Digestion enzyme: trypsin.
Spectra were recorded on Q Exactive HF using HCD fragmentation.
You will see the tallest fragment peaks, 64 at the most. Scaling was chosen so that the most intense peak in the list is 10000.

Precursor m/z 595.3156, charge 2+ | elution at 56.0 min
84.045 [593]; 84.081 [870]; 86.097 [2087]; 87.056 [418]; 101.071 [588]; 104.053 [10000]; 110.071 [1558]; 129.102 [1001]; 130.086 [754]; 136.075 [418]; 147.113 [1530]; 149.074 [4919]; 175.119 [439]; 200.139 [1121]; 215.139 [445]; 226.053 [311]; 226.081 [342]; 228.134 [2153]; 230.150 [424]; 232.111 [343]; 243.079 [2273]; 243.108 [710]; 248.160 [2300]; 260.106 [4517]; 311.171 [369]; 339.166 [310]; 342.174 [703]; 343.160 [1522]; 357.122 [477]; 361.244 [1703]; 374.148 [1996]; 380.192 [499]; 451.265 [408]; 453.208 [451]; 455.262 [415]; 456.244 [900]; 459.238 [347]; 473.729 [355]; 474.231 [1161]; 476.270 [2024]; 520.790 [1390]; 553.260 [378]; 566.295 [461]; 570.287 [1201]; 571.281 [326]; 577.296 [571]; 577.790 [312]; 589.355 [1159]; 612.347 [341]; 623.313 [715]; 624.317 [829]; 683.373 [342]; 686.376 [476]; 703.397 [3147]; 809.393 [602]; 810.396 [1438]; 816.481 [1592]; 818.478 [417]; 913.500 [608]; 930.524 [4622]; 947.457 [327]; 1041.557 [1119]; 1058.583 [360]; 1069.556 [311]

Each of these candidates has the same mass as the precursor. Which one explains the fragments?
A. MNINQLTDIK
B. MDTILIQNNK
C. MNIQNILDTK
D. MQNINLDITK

D fits best. How many b and y ions does each candidate match? 4 for A, 2 for B, 6 for C and 11 for D.

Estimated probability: 99%
Identified fragments:
m/z 147.113: y1
m/z 248.160: y2
m/z 361.244: y3
m/z 476.270: y4
m/z 589.355: y5
m/z 703.397: y6
m/z 816.481: y7
m/z 930.524: y8
m/z 1058.583: y9
m/z 260.106: b2
m/z 374.148: b3
m/z 129.102: y1-H2O
m/z 130.086: y1-NH3
m/z 230.150: y2-H2O
m/z 686.376: y6-NH3
m/z 913.500: y8-NH3
m/z 1041.557: y9-NH3
m/z 520.790: y9-H2O++
m/z 243.079: b2-NH3
m/z 357.122: b3-NH3
m/z 232.111: a2
m/z 200.139: int(NI-CO)
m/z 215.139: int(IT)
m/z 228.134: int(NI)
m/z 243.108: int(QN)
m/z 342.174: int(NIN)
m/z 343.160: int(NLD)
m/z 455.262: int(NINL)
m/z 456.244: int(INLD)
m/z 84.045: imm. Q-NH3
m/z 84.081: imm. K-NH3
m/z 86.097: imm. L/I
m/z 87.056: imm. N
m/z 101.071: imm. Q
m/z 104.053: imm. M
Another precursor seems to contribute: LEHWGDYLR [z=2] - y1 175.119, b3 380.192, y3 451.265, y4 566.295, y5 623.313, y6 809.393